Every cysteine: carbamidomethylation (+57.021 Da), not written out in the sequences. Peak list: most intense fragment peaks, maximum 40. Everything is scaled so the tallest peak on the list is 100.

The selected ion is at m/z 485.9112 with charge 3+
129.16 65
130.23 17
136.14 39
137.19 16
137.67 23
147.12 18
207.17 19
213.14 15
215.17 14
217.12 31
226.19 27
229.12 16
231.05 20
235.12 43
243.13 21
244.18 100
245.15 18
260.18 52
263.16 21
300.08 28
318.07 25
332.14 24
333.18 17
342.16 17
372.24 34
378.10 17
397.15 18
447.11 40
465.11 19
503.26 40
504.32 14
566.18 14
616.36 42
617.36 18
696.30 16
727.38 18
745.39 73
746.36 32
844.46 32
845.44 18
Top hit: FDDSFVEIMKPK
Probability: 0.99
Runners-up: -
Formula: C67H102N14O20S
Error: +0.1 ppm
Intensity explained: 59%
Backbone bonds with an ion: 10 of 11
Source protein: Glucose-6-phosphate isomerase (pgi, Q10XI2)
Position in protein: 31-42
Order not fixed by the main ion series: F1-D2
What each peak is:
ion	m/z
y_1-H2O	129.16
y_1	147.12
y_2-H2O	226.19
a_2	235.12
y_2	244.18
b_2	263.16
y_3	372.24
b_3	378.10
b_4-H2O	447.11
b_4	465.11
y_4	503.26
y_4 iso1	504.32
y_5	616.36
y_5 iso1	617.36
y_6-H2O	727.38
y_6	745.39
y_6 iso1	746.36
y_7	844.46
y_7 iso1	845.44

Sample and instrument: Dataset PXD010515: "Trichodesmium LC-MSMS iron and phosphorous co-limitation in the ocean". Derived from Trichodesmium erythraeum IMS101. Sample conditions: strain: IMS101. The proteins were cleaved with trypsin. Spectra from Orbitrap Fusion. Fragment masses are of low resolution, good to about 0.5 m/z.